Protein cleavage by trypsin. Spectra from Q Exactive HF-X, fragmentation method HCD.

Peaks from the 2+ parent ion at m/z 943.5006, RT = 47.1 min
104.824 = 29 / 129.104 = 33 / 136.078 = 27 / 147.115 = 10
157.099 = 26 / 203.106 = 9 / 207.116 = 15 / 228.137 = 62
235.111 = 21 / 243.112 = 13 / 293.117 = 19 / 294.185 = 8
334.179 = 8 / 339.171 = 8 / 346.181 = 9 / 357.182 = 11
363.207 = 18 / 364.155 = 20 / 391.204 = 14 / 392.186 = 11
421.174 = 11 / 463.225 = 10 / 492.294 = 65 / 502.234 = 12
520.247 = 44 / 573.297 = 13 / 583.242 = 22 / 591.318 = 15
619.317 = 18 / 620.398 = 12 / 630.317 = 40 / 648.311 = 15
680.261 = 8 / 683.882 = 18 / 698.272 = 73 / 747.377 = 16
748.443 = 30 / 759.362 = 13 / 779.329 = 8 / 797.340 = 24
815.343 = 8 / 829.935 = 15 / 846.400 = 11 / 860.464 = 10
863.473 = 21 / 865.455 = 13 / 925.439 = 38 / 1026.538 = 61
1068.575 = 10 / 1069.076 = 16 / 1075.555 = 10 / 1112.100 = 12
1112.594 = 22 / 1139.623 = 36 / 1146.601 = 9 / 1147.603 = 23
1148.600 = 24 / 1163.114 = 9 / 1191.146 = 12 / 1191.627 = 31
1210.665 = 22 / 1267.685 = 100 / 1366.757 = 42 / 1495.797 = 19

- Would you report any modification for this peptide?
  No, none.

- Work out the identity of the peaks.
  129.104 [a2] | 136.078 [Imm-Y] | 147.115 [y1] | 157.099 [b2] | 207.116 [internal-AY-CO] | 228.137 [b3] | 235.111 [internal-AY] | 293.117 [internal-YE] | 294.185 [y2] | 334.179 [internal-VAY] | 346.181 [internal-PTF] | 357.182 [internal-EVGA] | 363.207 [a4] | 364.155 [internal-AYE] | 391.204 [b4] | 392.186 [internal-YEV] | 463.225 [internal-VAYE] | 502.234 [b5-H2O] | 520.247 [b5] | 591.318 [a6] | 619.317 [b6] | 683.882 [y12^2+] | 747.377 [b8] | 748.443 [y6] | 829.935 [y14^2+] | 860.464 [b9] | 863.473 [y7] | 865.455 [y15^2+] | 1026.538 [y8] | 1139.623 [y9] | 1210.665 [y10] | 1267.685 [y11] | 1366.757 [y12] | 1495.797 [y13]

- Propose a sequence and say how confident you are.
  GVAYEVGAIYDQKPTFK
Match probability: 99%

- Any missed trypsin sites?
  Zero missed sites.

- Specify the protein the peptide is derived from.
  Phenylalanine--tRNA ligase beta subunit (pheT, A0A7Z8CXK6, Carnobacterium divergens), residues 184 to 200.